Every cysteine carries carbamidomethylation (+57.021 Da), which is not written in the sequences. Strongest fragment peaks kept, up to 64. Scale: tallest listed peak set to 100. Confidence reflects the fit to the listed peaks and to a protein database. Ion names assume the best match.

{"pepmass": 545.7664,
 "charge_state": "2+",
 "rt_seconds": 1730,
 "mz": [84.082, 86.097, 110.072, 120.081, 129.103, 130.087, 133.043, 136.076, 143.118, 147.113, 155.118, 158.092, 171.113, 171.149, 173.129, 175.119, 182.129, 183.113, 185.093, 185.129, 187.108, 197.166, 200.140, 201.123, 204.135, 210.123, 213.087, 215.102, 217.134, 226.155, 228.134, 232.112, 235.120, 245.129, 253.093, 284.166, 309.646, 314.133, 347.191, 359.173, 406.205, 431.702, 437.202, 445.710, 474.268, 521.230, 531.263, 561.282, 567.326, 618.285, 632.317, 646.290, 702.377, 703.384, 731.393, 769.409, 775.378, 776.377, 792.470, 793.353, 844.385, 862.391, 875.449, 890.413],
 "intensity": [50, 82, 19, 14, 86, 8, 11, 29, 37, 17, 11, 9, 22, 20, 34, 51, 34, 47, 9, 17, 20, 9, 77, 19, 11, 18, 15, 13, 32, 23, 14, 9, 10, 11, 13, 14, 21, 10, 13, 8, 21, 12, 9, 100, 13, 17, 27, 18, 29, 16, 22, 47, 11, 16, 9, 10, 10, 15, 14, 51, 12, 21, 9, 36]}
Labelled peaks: 175.119 [y1+]; 531.263 [y4+]; 646.290 [y5+]; 793.353 [y6+]; 890.413 [y7+]; 445.710 [y7++]; 201.123 [b2+]; 158.092 [y1-NH3+]; 183.113 [b2-H2O+]; 173.129 [a2+]; 86.097 [imm. L/I]; 120.081 [imm. F]
Leading candidate: ISPFDNQNR [firm, 99%]
Chemical formula: C46H71N15O16; Calculated monoisotopic mass: 1089.5203 Da; Mass error: -1.9 ppm; Backbone bonds with an ion: 5 of 8; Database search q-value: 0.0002; From protein: Peptide chain release factor 2 (prfB, Q0RR11); Residues: 201-209; Protein's organism: Frankia alni; Neutral mass: 1089.518 Da; Stretches of unproven order: I1-S2, N6-N8

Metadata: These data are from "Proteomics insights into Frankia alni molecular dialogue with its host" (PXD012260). Sample source (organism): Frankia alni ACN14a. Sample conditions: strain: ACN14a. The sample was digested using trypsin. Spectra were acquired on Q Exactive.